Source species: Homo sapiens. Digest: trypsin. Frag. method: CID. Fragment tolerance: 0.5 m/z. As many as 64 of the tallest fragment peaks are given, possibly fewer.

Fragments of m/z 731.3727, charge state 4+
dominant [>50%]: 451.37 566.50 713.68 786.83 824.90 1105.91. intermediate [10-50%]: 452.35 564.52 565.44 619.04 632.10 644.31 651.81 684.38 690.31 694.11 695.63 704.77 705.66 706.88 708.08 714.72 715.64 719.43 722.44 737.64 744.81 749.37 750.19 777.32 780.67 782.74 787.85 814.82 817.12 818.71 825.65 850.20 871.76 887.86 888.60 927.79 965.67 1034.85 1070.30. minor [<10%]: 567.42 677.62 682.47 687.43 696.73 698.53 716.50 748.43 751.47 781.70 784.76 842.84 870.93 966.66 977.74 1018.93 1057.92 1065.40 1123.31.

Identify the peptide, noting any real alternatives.
(tmtpro)-HNTEDFTLFTLDDVDAAFDK(tmtpro), probability 0.99

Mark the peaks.
- 451.37: y1
- 566.50: y2
- 713.68: y3
- 784.76: y4
- 887.86: y13++
- 632.10: b8++
- 705.66: b9++
- 927.79: b13++
- 1034.85: b15++
- 1070.30: b16++
- 1105.91: b17++
- 452.35: y1 M+1
- 567.42: y2 M+1
- 714.72: y3 M+1

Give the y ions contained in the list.
y1, y2, y3, y4 and y13.

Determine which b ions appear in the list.
b8, b9, b13, b15, b16 and b17.

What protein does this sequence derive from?
Cleavage and polyadenylation specificity factor subunit 2 (CPSF2, Q9P2I0), residues 106 to 125.

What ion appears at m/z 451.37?
Ion: y1. m/z: 451.37. Corresponds to the last residue (K), charge 1+.